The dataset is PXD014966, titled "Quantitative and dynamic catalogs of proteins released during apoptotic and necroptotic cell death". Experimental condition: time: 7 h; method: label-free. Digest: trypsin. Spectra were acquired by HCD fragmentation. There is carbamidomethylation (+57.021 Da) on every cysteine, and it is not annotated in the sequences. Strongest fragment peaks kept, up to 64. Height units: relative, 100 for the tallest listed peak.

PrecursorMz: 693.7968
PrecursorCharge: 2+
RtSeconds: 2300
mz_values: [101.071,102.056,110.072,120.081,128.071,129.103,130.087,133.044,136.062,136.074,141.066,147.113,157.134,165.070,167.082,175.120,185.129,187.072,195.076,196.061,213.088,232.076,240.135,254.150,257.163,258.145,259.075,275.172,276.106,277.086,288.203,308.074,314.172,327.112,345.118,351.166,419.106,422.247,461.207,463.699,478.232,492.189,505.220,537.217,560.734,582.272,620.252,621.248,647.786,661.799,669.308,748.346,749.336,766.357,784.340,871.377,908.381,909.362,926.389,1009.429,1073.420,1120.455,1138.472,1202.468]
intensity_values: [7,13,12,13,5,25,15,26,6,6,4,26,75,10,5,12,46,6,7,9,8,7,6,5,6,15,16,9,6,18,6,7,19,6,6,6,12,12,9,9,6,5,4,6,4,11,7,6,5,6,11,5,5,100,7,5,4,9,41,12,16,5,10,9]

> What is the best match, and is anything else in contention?
1. ALEM[+15.9949]CPSCFQK [secure, 99%]

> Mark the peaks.
101.071 is immonium Q, 102.056 is immonium E, 120.081 is immonium F, 129.103 is y1-18, 130.087 is y1-17, 133.044 is immonium C(cam), 147.113 is y1, 157.134 is a2, 185.129 is b2, 257.163 is y2-18, 258.145 is y2-17, 259.075 is internal EM[+15.9949]-18, 275.172 is y2, 277.086 is internal EM[+15.9949], 308.074 is internal M[+15.9949]C, 314.172 is b3, 461.207 is b4, 463.699 is y7^2+, 492.189 is internal PSCF, 505.220 is y8-64^2+, 537.217 is y8^2+, 582.272 is y4, 620.252 is internal PSCFQ, 661.799 is precursor-64^2+, 669.308 is y5, 748.346 is y6-18, 749.336 is y6-17, 766.357 is y6, 908.381 is y7-18, 909.362 is y7-17, 926.389 is y7, 1009.429 is y8-64, 1073.420 is y8, 1138.472 is y9-64, 1202.468 is y9

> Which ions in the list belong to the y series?
y1, y2, y4, y5, y6, y7, y8 and y9.